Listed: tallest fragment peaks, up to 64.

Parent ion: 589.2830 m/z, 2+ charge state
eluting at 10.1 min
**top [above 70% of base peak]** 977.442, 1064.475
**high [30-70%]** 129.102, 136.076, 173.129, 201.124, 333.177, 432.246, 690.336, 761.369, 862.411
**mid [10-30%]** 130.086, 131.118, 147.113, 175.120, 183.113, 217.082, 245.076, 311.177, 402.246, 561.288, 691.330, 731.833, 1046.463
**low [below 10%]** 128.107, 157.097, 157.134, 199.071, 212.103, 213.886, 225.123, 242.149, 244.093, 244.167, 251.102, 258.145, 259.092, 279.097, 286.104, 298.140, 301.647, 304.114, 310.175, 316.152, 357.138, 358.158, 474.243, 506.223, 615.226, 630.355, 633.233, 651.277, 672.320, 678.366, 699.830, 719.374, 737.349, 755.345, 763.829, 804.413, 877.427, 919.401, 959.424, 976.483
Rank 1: ISDTAEEVGEK - 99%
Modifications: none | Bonds covered: 9 of 10 | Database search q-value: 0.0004
Ions assigned: y10+ 1064.475, y9+ 977.442, a2+ 173.129, y1-H2O+ 129.102, b2+ 201.124, y8+ 862.411, y7+ 761.369, y3+ 333.177, y6+ 690.336, y4+ 432.246, y1+ 147.113, y10-H2O+ 1046.463, b2-H2O+ 183.113, y5+ 561.288, y1-NH3+ 130.086, int. DT 217.082, y9-H2O+ 959.424, int. SDT 304.114, int. DT-H2O 199.071, int. SDT-H2O 286.104, y6-H2O+ 672.320, int. VG 157.097, int. EE 259.092, y2-H2O+ 258.145, b3-H2O+ 298.140, b3+ 316.152

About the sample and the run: Peptides were generated by digestion with trypsin. Which instrument and fragmentation? Q Exactive HF and HCD.